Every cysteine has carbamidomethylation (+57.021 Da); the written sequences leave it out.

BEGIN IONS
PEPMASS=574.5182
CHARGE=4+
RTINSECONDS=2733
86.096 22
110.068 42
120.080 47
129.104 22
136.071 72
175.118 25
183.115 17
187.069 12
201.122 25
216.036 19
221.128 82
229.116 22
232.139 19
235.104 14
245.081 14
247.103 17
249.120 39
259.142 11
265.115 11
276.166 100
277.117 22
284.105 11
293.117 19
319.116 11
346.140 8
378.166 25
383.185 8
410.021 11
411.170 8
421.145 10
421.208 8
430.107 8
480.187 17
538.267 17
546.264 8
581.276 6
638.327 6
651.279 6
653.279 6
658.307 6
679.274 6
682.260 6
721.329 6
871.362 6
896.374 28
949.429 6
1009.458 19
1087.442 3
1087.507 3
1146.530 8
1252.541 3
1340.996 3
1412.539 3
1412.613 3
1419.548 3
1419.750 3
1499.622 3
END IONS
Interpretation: TFEVLATNGDTHLGGEDFDTR
P(correct): 90%
Other possibilities: none found
PTMs: none; Theoretical neutral mass: 2294.0451 Da; Precursor error: -0.6 ppm; Share of listed intensity explained: 55%; Bonds covered: 9 of 20; Neutral mass: 2294.044 Da; Order not shown by the fragments: T1-F2, V4-T11, G14-E16, F18-D19
Matched peaks: imm(L/I) 86.096, imm(F) 120.080, y1 175.118, GE internal 187.069, EV-28 internal 201.122, a2 221.128, EV internal 229.116, ED internal 245.081, b2 249.120, y2-17 259.142, y2 276.166, FE internal 277.117, b3 378.166, y7-18(2+) 411.170, y4 538.267, y5 653.279, y8 896.374, y9 1009.458, y10 1146.530

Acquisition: Protease for the digest: trypsin.